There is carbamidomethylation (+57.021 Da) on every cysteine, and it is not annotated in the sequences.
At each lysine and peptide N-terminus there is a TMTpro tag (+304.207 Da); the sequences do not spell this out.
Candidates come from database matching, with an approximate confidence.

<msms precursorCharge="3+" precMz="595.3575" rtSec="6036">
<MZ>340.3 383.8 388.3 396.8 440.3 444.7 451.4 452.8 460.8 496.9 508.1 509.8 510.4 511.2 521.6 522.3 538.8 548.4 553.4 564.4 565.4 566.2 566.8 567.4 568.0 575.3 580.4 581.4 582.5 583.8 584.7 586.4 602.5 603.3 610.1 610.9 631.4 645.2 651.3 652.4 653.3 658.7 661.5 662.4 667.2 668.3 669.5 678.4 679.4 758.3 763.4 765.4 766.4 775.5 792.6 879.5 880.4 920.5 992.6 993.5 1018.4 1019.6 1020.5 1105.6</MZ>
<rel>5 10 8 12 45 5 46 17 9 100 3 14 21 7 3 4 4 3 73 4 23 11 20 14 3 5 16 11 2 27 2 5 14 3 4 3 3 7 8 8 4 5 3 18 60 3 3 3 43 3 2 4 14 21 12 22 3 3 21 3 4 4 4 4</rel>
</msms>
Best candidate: EGFQLLLNNK (0.90)
PTMs: only the fixed ones | Bonds covered: 6 of 9 | Observed mass: 1783.051 Da
Peak annotations: [(340.3, "y3^2"), (383.8, "b4^2"), (396.8, "y4^2"), (440.3, "b5^2"), (451.4, "y1"), (496.9, "b6^2"), (509.8, "y6^2"), (548.4, "y2-NH3"), (553.4, "b7^2"), (565.4, "y2"), (661.5, "y3-H2O"), (662.4, "y3-NH3"), (667.2, "b9^2"), (679.4, "y3"), (766.4, "b4"), (775.5, "y4-NH3"), (792.6, "y4"), (879.5, "b5"), (880.4, "b5+i"), (992.6, "b6"), (993.5, "b6+i")]

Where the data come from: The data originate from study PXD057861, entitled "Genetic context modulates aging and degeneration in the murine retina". Species sampled: Mus musculus. Experimental condition: material: retina; mixed conditions: nine mouse strains at 4, 12 and 18 months, both sexes, plus pooled carrier channel. The proteins were cleaved with trypsin. Fragmentation was carried out by CID, with Orbitrap Eclipse as the instrument. Fragment m/z values are accurate only to about 0.5.